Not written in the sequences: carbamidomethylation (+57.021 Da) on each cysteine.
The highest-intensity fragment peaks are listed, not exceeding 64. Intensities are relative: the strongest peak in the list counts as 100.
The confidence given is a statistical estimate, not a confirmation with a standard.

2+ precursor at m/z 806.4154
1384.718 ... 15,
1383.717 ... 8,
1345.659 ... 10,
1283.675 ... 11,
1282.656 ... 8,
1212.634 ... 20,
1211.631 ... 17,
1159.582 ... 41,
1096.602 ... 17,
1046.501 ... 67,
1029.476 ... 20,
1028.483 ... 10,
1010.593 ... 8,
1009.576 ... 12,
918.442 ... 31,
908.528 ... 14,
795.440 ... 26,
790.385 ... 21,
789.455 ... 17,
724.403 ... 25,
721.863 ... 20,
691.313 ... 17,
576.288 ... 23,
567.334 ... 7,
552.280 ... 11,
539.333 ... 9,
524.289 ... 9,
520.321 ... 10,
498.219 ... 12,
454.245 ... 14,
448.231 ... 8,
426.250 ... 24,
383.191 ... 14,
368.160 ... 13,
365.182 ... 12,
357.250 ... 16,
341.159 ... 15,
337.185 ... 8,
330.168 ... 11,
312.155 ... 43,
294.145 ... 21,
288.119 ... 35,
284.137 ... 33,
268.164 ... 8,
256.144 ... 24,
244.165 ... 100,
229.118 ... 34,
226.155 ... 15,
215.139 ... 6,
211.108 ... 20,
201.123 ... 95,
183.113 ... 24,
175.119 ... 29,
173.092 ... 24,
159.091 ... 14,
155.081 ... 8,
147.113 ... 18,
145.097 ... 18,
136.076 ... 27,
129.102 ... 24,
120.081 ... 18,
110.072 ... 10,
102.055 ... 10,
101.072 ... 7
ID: EVTADSTLAGFYLPK
Assignment confidence: 0.99
Lower-ranked matches: none close
Molecular formula: C74H114N16O24
Theoretical neutral mass: 1610.8192 Da
Cleavages seen: 11 of 14
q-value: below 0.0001
From protein: unspecific monooxygenase (Cyp2j11, Q3UNV2)
Position in protein: 385-399
Species: Mus musculus
Order not fixed by the main ion series: E1-V2, G10-Y12
Fragment annotation: 102.055 -> a1, 120.081 -> Imm-F, 129.102 -> y1-H2O, 136.076 -> Imm-Y, 145.097 -> internal-TA-CO, 147.113 -> y1, 155.081 -> internal-TA-H2O, 173.092 -> internal-TA, 201.123 -> a2, 211.108 -> b2-H2O, 215.139 -> internal-TL, 226.155 -> y2-H2O, 229.118 -> b2, 244.165 -> y2, 288.119 -> internal-TAD, 312.155 -> b3-H2O, 330.168 -> b3, 357.250 -> y3, 368.160 -> internal-GFY, 383.191 -> b4-H2O, 498.219 -> b5-H2O, 724.403 -> y6, 795.440 -> y7, 908.528 -> y8, 1009.576 -> y9, 1096.602 -> y10, 1211.631 -> y11, 1212.634 -> y11 13C, 1383.717 -> y13

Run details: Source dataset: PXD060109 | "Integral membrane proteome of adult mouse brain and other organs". Sample species: Mus musculus. Sample conditions: genotype: wild type; material: kidney; extract: integral membrane fraction (carbonate-extracted); time: adult. The protein sample was treated with trypsin for digestion.